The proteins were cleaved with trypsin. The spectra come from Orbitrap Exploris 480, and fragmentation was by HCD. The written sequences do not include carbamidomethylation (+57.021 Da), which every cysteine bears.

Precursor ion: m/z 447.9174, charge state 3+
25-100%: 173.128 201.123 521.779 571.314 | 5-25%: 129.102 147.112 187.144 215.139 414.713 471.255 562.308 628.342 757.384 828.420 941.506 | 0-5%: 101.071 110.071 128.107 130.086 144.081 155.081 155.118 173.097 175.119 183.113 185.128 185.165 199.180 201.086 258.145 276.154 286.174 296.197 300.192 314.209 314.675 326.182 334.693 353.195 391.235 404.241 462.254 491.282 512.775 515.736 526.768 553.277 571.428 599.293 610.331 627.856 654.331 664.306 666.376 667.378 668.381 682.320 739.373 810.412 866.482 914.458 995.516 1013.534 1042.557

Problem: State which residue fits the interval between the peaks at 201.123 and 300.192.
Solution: The spacing of 99.069 matches valine (V), whose residue mass is 99.068.

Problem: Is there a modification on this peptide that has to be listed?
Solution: No, none to report.

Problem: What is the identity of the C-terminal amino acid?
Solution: K = lysine.

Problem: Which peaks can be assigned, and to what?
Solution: y1 +K at 147.112; y2 +E at 276.154; y4 +SK at 491.282; y5 +H at 628.342; y5²⁺ at 314.675; y6 +E at 757.384; y7 +A at 828.420; y7²⁺ at 414.713; y8 +I at 941.506; y8²⁺ at 471.255; y9 +T at 1042.557; y9²⁺ at 521.779; y10²⁺ +V at 571.314; y11²⁺ +L at 627.856; b2 +SL at 201.123; b3 +V at 300.192; y1-H2O at 129.102; y1-NH3 at 130.086; y2-H2O at 258.145; y5-H2O at 610.331; y6-H2O at 739.373; y7-H2O at 810.412; y8-H2O²⁺ at 462.254; y9-H2O²⁺ at 512.775; y10-H2O²⁺ at 562.308; b2-H2O at 183.113; a2 at 173.128; int IA at 185.128; int TI-CO at 187.144; int AE at 201.086; int TI at 215.139; int TIA at 286.174; int LVT-H2O at 296.197; int LVT at 314.209; int HSK at 353.195; immonium H at 110.071

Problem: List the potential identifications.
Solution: SLVTIAEHSKEK (near certain, 99%)

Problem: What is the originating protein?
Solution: Aspartate carbamoyltransferase catalytic subunit (pyrB, Q8A9S3, Bacteroides thetaiotaomicron), residues 5 to 16 (shared; other genes: 2).

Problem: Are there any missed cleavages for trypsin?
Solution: 1, on the C-terminal side of K10.

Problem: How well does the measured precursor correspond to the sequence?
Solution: The m/z should be 447.9173 in theory, so the error is +0.3 ppm.